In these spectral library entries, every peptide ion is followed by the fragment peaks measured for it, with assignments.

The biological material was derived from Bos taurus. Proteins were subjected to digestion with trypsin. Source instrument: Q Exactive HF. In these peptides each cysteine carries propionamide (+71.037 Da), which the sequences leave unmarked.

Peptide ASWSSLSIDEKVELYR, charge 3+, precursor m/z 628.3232
130.065 [0.15]
131.082 [0.17] "a2"
132.081 [0.08]
136.076 [0.08] "imm(Y)"
143.118 [0.13]
159.077 [0.15] "b2"
159.091 [1.00] "imm(W)"
171.113 [0.14]
173.129 [0.10] "internal SL-CO"
175.119 [0.19] "y1"
187.087 [0.09]
201.124 [0.08] "internal SL"
246.123 [0.14] "internal SW-CO"
270.144 [0.10]
274.118 [0.13] "internal SW"
284.196 [0.26]
327.143 [0.12] "b3-H2O"
357.176 [0.09]
451.263 [0.12] "y3"
526.271 [0.08] "y8^2"
580.309 [0.21] "y4"
582.817 [0.09] "y9^2"
626.331 [0.25] "y10^2"
634.314 [0.32]
679.374 [0.24] "y5"
682.875 [0.20] "y11^2"
726.390 [0.29] "y12^2"
747.402 [0.15]
761.399 [0.08] "y13-NH3^2"
769.905 [0.63] "y13^2"
807.474 [0.11] "y6"
861.441 [0.52]
862.947 [0.13] "y14^2"
936.507 [0.13] "y7"
974.523 [0.29]
983.606 [0.09]
984.609 [0.10]
1051.541 [0.30] "y8"
1164.624 [0.08] "y9"
1251.653 [0.22] "y10"
Probability: 0.99

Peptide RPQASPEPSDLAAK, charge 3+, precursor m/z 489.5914
129.102 [0.13] "y1-H2O"
130.086 [0.06] "y1-NH3"
147.113 [0.12] "y1"
173.128 [0.34]
185.092 [0.06] "internal SP"
199.108 [0.19] "internal PE-CO"
201.123 [0.06] "y2-NH3"
218.150 [0.09] "y2"
227.103 [0.42] "internal PE"
248.138 [0.06]
254.161 [0.14] "b2"
261.643 [0.19] "b5-H2O^2"
270.648 [0.14] "b5^2"
289.187 [0.07] "y3"
296.171 [0.06]
300.119 [0.13] "internal PSD"
310.169 [0.15] "b6-H2O^2"
319.174 [0.12] "b6^2"
351.195 [0.48] "y7^2"
382.219 [0.11] "b3"
402.271 [0.10] "y4"
413.203 [0.07] "internal PSDL"
425.259 [0.07] "a4"
453.257 [0.23] "b4"
455.237 [0.07] "y9-H2O^2"
464.245 [0.08] "y9^2"
484.240 [0.12] "internal PSDLA"
512.296 [0.17] "a5"
517.299 [0.06] "y5"
522.278 [0.30] "b5-H2O"
540.288 [0.92] "b5"
555.274 [0.06] "internal PSDLAA"
604.329 [0.21] "y6"
683.374 [0.07] "y7-H2O"
701.382 [1.00] "y7"
738.388 [0.14] "a7"
766.382 [0.37] "b7"
777.382 [0.18]
812.406 [0.06]
927.477 [0.07] "y9"
Probability: 0.99

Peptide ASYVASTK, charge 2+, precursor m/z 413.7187
60.045 [0.13] "imm(S)"
70.066 [0.21]
72.081 [0.22] "imm(V)"
83.061 [0.12]
84.045 [0.06]
84.081 [0.18] "imm(K-NH3)"
86.097 [0.22]
110.072 [0.12]
113.071 [0.16]
120.081 [0.07]
129.102 [0.23] "y1-H2O"
130.087 [0.08] "y1-NH3"
131.081 [0.58] "a2"
136.076 [1.00] "imm(Y)"
141.067 [0.06] "b2-H2O"
147.113 [0.21] "y1"
157.097 [0.15]
159.076 [0.46] "b2"
175.118 [0.23]
183.113 [0.08]
185.093 [0.08]
186.088 [0.05]
223.107 [0.18] "internal SY-CO"
228.170 [0.12]
235.144 [0.25] "internal YV-CO"
248.161 [0.13] "y2"
251.101 [0.10] "internal SY"
258.144 [0.05] "internal VAS"
263.138 [0.12] "internal YV"
304.127 [0.14] "b3-H2O"
334.169 [0.06]
334.686 [0.06] "y6^2"
335.192 [0.23] "y3"
370.205 [0.06]
388.220 [0.10] "y4-H2O"
406.229 [0.63] "y4"
505.296 [0.46] "y5"
642.349 [0.09]
668.360 [0.33] "y6"
755.399 [0.08] "y7"
Probability: 0.99